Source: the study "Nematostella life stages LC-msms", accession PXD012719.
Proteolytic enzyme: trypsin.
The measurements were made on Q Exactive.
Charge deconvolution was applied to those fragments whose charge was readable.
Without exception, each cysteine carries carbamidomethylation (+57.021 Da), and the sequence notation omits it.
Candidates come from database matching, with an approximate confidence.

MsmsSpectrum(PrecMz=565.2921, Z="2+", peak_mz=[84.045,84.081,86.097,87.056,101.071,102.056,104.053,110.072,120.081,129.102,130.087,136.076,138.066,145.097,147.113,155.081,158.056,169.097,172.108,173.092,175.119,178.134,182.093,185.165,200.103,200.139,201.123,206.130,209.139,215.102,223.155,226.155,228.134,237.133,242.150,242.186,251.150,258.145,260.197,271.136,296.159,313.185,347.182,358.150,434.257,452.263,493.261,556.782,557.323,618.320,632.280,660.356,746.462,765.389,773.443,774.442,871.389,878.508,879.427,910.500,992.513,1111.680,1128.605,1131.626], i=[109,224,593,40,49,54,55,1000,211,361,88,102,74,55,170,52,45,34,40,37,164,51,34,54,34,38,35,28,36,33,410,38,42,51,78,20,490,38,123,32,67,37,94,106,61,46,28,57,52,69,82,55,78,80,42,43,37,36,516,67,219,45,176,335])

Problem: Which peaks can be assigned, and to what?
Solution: y1 +R (175.119); y5 (618.320); y6 +F (765.389); y7 +N (879.427); y8 +L (992.513); b2 +HL (251.150); b3-H2O (347.182); a2 (223.155); precursor-NH3 2+ (556.782); LN-CO internal (200.139); LN internal (228.134); imm(E-H2O) (84.045); imm(L/I) (86.097); imm(N) (87.056); imm(E) (102.056); imm(H) (110.072); imm(F) (120.081)

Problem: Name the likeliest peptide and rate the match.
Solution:
1. HLNFSELNR | 99%

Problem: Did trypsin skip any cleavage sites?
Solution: There are none.